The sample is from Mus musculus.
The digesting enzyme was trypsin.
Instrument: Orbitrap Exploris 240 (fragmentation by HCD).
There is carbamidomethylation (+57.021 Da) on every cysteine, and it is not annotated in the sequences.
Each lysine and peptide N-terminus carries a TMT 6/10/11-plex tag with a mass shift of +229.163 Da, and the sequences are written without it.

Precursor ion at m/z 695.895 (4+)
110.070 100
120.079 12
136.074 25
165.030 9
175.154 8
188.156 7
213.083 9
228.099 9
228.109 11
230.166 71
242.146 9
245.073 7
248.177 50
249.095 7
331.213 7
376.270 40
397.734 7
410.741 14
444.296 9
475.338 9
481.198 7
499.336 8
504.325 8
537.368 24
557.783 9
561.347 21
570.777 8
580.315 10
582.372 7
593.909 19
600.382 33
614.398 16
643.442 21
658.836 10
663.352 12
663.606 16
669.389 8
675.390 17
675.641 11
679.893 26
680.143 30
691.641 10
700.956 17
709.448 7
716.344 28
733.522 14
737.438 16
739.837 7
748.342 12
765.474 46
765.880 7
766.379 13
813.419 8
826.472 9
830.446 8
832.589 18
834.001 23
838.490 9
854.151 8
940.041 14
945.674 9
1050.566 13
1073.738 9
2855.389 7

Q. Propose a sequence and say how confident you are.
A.
1) VGLTHTM[+15.9949]EHEDVIQIVKK (0.99)

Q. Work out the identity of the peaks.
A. 376.270 -> y1; 733.522 -> y2; 832.589 -> y3; 945.674 -> y4; 1073.738 -> y5; 537.368 -> y5^2; 593.909 -> y6^2; 643.442 -> y7^2; 700.956 -> y8^2; 765.474 -> y9^2; 834.001 -> y10^2; 499.336 -> b3; 600.382 -> b4; 737.438 -> b5; 838.490 -> b6; 557.783 -> b8^2; 748.342 -> b11^2; 582.372 -> b4-H2O; 410.741 -> b6-H2O^2; 1050.566 -> b8-CH4SO; 709.448 -> a5; 679.893 -> parent-CH4SO^4; 691.641 -> parent-NH3^4; 242.146 -> internal IQ; 245.073 -> internal ED; 481.198 -> internal HEDV; 110.070 -> Imm-H; 230.166 -> intact tag; 680.143 -> parent-CH4SO^4 iso1

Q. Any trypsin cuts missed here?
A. Total missed: 1 (after K17).

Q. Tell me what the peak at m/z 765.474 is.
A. The ion y9^2 gives the peak at m/z 765.474; it corresponds to the last 9 residues (EDVIQIVKK), charge 2+.

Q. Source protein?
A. Developmentally-regulated GTP-binding protein 2 (Drg2, Q9QXB9), residues 347 to 364.

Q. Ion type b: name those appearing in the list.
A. b3, b4, b5, b6, b8 and b11.